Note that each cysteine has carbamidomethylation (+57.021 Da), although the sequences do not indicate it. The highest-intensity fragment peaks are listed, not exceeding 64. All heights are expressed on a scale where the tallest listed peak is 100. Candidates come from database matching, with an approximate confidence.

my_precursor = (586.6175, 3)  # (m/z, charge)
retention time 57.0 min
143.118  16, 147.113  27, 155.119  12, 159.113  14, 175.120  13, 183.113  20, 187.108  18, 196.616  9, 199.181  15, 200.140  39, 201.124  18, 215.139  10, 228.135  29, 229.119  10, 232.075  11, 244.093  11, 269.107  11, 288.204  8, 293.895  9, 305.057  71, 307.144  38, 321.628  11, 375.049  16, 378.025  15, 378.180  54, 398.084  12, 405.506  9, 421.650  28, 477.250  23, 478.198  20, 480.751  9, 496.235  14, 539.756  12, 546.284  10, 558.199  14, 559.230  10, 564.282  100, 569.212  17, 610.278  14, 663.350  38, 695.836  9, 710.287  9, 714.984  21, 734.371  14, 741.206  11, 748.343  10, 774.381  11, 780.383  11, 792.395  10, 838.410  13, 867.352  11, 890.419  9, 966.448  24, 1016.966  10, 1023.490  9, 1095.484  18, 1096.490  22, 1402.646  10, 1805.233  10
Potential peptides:
  NLMHNLGGEEVSVACK: very high, 99%
Mods: only the fixed ones
Calculated monoisotopic mass: 1756.8236 Da
Precursor mass error: +4.0 ppm
Backbone bonds with an ion: 11 of 15
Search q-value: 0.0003
Species: Mus musculus
Neutral mass: 1756.831 Da
Specificity: one end was not made by the enzyme
Residues whose order the peaks leave open: N1-L2, M3-H4, L6-G7, G8-E9
Peak annotations:
143.118  16 n/a, 147.113  27 y1+, 155.119  12 n/a, 159.113  14 int(VS-CO), 175.120  13 n/a, 183.113  20 n/a, 187.108  18 int(VS), 196.616  9 n/a, 199.181  15 n/a, 200.140  39 a2+, 201.124  18 int(EV-CO), 215.139  10 n/a, 228.135  29 b2+, 229.119  10 int(EV), 232.075  11 int(AC), 244.093  11 int(GGE), 269.107  11 int(MH), 288.204  8 n/a, 293.895  9 n/a, 305.057  71 n/a, 307.144  38 y2+, 321.628  11 n/a, 375.049  16 n/a, 378.025  15 n/a, 378.180  54 y3+, 398.084  12 n/a, 405.506  9 n/a, 421.650  28 n/a, 477.250  23 y4+, 478.198  20 n/a, 480.751  9 n/a, 496.235  14 b4+, 539.756  12 n/a, 546.284  10 n/a, 558.199  14 n/a, 559.230  10 n/a, 564.282  100 y5+, 569.212  17 n/a, 610.278  14 b5+, 663.350  38 y6+, 695.836  9 n/a, 710.287  9 n/a, 714.984  21 n/a, 734.371  14 n/a, 741.206  11 n/a, 748.343  10 n/a, 774.381  11 y7-H2O+, 780.383  11 b7+, 792.395  10 y7+, 838.410  13 n/a, 867.352  11 n/a, 890.419  9 n/a, 966.448  24 b9+, 1016.966  10 n/a, 1023.490  9 n/a, 1095.484  18 b10+, 1096.490  22 b10+ isotope, 1402.646  10 n/a, 1805.233  10 n/a

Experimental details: The biological material was derived from Mus musculus. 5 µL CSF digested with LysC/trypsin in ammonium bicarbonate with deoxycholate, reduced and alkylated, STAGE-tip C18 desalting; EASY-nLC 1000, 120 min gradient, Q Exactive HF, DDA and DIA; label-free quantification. Recorded for this sample: material: cerebrospinal fluid. The digesting enzyme was trypsin. Fragment spectra were generated by HCD and measured on Q Exactive HF.